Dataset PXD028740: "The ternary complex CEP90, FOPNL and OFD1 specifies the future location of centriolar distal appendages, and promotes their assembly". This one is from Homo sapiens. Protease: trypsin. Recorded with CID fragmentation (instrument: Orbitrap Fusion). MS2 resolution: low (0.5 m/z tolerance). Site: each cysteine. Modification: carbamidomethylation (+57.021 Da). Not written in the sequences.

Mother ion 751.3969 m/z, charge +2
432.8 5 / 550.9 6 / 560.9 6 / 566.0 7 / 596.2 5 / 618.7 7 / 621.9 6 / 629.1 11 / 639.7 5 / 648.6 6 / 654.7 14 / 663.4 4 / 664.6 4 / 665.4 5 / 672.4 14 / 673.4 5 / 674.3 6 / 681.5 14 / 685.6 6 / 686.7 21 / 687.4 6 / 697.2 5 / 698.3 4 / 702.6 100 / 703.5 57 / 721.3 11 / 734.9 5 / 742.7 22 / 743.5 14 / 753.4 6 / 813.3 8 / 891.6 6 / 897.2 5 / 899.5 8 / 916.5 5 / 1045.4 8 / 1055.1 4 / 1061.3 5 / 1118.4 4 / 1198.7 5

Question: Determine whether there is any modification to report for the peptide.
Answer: None.

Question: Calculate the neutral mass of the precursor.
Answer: First m/z − 1.00728, then × 2: 1500.779 Da.

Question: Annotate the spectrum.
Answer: 674.3: y5; 916.5: y7; 1045.4: y8; 686.7: y11++; 1198.7: b10; 899.5: y7-NH3; 672.4: a6

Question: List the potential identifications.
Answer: {"ELTLENQIKEER": "near certain, 99%"}

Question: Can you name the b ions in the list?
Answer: b10.

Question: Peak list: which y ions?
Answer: y5, y7, y8 and y11.

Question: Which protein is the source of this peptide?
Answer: Probable JmjC domain-containing histone demethylation protein 2C (JMJD1C, Q15652), residues 2029 to 2040.

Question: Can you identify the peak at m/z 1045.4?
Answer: It is y8 at m/z 1045.4: the last 8 residues (ENQIKEER), charge 1+.